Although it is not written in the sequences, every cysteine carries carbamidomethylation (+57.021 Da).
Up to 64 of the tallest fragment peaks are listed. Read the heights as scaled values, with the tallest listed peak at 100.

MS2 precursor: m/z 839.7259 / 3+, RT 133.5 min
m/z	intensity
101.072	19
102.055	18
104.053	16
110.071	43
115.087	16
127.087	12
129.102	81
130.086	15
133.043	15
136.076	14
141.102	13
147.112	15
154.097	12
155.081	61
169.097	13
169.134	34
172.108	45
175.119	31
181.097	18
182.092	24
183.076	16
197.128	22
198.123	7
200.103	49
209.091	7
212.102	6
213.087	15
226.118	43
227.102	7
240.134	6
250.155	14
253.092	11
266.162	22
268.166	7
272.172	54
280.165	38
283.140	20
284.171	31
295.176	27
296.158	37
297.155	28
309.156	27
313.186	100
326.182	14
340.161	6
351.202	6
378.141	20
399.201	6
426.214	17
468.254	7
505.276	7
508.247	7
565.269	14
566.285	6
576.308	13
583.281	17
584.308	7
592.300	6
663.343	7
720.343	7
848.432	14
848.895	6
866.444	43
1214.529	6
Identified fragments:
* 147.112 = y1
* 284.171 = y2
* 399.201 = y3
* 584.308 = y5
* 866.444 = y8
* 200.103 = b2
* 313.186 = b3
* 129.102 = y1-H2O
* 130.086 = y1-NH3
* 266.162 = y2-H2O
* 848.432 = y8-H2O
* 182.092 = b2-H2O
* 183.076 = b2-NH3
* 295.176 = b3-H2O
* 296.158 = b3-NH3
* 426.214 = b4-H2O
* 101.072 = a1
* 172.108 = a2
* 283.140 = int PGQ
* 297.155 = int PQA
* 340.161 = int PGQG
* 468.254 = int PGQGK
* 583.281 = int PGQGKD
* 104.053 = imm. M
* 110.071 = imm. H
* 133.043 = imm. C(cam)
Proposed sequence: QALMPVTPQASVCTS(+79.97)PGQGKDHK (confidence 65%); or QALMPVT(+79.97)PQASVCTSPGQGKDHK (confidence 15%); or QALMPVTPQASVCT(+79.97)SPGQGKDHK (confidence 5%)
Same sequence; the site is what is uncertain.
Protein: Serine/threonine-protein kinase D3 (PRKD3, O94806)
Position in protein: 529-551
Organism: Homo sapiens
Precursor neutral mass: 2516.156 Da

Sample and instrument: Sample from Homo sapiens. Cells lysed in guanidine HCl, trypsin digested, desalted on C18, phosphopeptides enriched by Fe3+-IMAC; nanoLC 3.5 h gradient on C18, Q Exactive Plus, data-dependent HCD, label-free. Recorded for this sample: health: multiple myeloma; strain: MM.1S; extract: phosphopeptide enrichment (Fe3+-IMAC). Proteins were cut into peptides with trypsin. Instrument: Q Exactive Plus; fragmentation: HCD.